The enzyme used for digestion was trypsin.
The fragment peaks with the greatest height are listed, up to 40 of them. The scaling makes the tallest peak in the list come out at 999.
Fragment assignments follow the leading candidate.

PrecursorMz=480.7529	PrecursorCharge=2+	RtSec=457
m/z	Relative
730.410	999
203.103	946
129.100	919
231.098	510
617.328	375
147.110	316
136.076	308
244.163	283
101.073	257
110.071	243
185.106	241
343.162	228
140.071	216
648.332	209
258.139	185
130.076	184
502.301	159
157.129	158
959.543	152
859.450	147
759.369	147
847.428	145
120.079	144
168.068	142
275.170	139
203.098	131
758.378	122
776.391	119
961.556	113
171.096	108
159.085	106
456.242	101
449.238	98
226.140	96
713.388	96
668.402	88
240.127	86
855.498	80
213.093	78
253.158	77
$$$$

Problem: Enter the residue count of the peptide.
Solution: Residue count: 8.

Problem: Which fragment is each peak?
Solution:
147.110	y(1)
203.103	a(2)
231.098	b(2)
275.170	y(2)
343.162	int LDN
502.301	y(4)
617.328	y(5)
713.388	y(6)-17
730.410	y(6)
859.450	y(7)

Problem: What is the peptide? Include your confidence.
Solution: TELDNLQK
Match confidence: 0.99